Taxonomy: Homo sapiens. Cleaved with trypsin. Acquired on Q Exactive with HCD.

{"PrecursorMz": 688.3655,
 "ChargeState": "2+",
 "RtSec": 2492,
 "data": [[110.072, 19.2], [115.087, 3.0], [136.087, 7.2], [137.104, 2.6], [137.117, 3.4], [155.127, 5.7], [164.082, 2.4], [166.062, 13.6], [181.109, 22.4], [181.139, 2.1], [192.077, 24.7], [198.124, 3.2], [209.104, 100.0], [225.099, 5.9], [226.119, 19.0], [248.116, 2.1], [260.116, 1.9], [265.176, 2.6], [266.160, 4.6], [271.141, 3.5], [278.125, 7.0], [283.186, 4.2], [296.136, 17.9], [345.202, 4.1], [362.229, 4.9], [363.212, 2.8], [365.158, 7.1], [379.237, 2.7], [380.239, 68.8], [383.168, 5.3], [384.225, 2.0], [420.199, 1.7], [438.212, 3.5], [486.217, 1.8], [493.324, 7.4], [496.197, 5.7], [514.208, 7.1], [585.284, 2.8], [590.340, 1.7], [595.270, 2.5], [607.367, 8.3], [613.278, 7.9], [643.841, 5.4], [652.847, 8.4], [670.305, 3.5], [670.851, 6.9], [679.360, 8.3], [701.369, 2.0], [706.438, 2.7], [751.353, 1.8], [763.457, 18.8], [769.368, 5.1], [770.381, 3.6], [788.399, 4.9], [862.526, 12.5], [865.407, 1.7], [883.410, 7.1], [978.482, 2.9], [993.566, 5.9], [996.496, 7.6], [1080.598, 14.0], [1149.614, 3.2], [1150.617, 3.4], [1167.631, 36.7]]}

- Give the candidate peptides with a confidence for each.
  AHSSMVGVNLPQK[+8.0142] (99%)

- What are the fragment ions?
  209.104,b2
380.239,y3
1167.631,y11
181.109,a2
110.072,imm(H)
226.119,internal PQ
763.457,y7
296.136,b3
1080.598,y10
862.526,y8
652.847,y12^2
607.367,y5
679.360,p-18^2
613.278,b6
996.496,b10
493.324,y4
365.158,b4-18
514.208,b5
883.410,b9
278.125,b3-18
225.099,internal HS
993.566,y9
496.197,b5-18
155.127,y1
643.841,y12-18^2
383.168,b4
769.368,b8
362.229,y3-18
266.160,y2-17
283.186,y2
271.141,internal GVN
670.305,b7
137.117,y1-18
1150.617,y11-18+i
198.124,internal PQ-28
1149.614,y11-18
978.482,b10-18
363.212,y3-17
585.284,a6
706.438,y6
265.176,y2-18
595.270,b6-18
384.225,internal GVNL
751.353,b8-18
486.217,a5
590.340,y5-17
865.407,b9-18

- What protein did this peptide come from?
  Phosphoglycerate kinase 1 (PGK1, P00558), residues 172 to 184.

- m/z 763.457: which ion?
  Identity of m/z 763.457: y7 - the last 7 residues (GVNLPQK), charge 1+.

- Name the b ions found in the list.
  b2, b3, b4, b5, b6, b7, b8, b9 and b10.

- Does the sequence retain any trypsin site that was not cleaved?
  There are none.